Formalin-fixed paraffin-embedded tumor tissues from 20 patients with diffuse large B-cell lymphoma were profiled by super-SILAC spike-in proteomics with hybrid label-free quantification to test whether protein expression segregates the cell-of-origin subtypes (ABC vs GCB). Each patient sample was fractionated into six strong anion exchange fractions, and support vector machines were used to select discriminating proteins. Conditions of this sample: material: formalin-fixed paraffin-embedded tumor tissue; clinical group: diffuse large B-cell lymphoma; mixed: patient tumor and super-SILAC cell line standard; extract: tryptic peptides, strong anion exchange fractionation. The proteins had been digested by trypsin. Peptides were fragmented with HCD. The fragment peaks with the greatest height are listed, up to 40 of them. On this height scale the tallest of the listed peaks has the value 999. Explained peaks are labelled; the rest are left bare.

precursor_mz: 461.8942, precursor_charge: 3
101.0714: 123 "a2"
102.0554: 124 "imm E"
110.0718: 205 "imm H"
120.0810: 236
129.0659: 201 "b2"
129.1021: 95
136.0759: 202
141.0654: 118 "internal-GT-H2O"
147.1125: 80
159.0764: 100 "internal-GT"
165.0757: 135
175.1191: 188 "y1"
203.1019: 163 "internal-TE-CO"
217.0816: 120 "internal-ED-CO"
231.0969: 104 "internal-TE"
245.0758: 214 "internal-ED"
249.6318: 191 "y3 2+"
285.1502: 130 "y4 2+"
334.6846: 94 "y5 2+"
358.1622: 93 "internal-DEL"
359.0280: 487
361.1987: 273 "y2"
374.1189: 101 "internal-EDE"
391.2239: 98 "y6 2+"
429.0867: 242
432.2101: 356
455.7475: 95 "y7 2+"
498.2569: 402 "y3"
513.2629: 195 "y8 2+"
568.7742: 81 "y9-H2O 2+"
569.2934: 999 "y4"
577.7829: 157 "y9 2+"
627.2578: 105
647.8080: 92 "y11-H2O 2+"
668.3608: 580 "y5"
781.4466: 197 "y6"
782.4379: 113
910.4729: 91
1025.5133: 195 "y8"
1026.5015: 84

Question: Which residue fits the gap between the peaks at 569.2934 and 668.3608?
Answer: The separation is 99.0674, consistent with valine (V) at residue mass 99.0684.

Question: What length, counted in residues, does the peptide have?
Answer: 12 residues in total.

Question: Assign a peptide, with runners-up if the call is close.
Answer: AGTEDELVAHWR
Probability correct: 99%

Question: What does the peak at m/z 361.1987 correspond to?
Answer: Identity of m/z 361.1987: y2 - the last 2 residues (WR), charge 1+.